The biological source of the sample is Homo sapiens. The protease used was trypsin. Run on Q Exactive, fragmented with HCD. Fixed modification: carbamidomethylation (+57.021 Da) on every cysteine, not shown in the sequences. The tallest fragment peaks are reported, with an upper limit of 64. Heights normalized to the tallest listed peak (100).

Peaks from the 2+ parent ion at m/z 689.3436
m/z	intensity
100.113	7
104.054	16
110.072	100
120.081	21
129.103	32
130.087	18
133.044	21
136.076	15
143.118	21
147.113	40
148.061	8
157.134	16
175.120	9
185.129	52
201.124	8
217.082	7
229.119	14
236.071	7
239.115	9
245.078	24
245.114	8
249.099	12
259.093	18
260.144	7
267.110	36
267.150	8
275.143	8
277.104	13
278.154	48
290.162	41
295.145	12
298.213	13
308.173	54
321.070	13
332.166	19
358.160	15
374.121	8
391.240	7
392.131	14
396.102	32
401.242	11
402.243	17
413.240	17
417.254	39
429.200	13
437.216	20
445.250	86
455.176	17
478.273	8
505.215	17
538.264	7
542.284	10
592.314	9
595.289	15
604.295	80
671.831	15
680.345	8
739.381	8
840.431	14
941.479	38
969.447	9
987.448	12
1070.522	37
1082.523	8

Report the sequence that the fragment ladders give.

A precursor at m/z 689.3436 with charge 2+ means a neutral mass of 1376.673 Da.

The y ions, taken from the C-terminus, build up from water plus a proton (19.018):
y1 147.113: +128.095 = K
y2 278.154: +131.041 = M
y3 391.240: +113.086 = L/I
y4 478.273: +87.033 = S
y5 592.314: +114.041 = N
y6 739.381: +147.067 = F
y7 840.431: +101.050 = T
y8 941.479: +101.048 = T
y9 1070.522: +129.043 = E
Step from the final y ion to the whole peptide (MH+): 307.16 = a stretch of undetermined residues

b ions read from the N-terminal end; the starting point is a proton (1.007):
b ion 308.173: +307.166 = a stretch of undetermined residues
b ion 437.216: +129.043 = E
b ion 538.264: +101.048 = T
b ion 987.448: +449.184 = a stretch of undetermined residues
Taking water and the last b ion from MH+ leaves 372.22 = a stretch of undetermined residues

Together the steps give {307.166}ETTFNSLMK, with each open stretch written as its mass. Read L as L or I.

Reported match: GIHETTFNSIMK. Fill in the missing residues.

The gap of 307.166 is GIH, calculated 307.164.
Whole peptide: calculated 1376.676 Da, measured 1376.673.

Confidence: very likely
Peak labels:
104.054 → imm(M)
110.072 → imm(H)
120.081 → imm(F)
129.103 → y1-18
130.087 → y1-17
143.118 → a2
147.113 → y1
201.124 → int SI
239.115 → int HE-28
249.099 → int HE-18
260.144 → y2-18
267.110 → int HE
278.154 → y2
290.162 → b3-18
308.173 → b3
332.166 → int SIM
391.240 → y3
437.216 → b4
478.273 → y4
538.264 → b5
592.314 → y5
595.289 → y10-18^2
604.295 → y10^2
680.345 → prec-18^2
739.381 → y6
840.431 → y7
941.479 → y8
969.447 → b9-18
987.448 → b9
1070.522 → y9
1082.523 → b10-18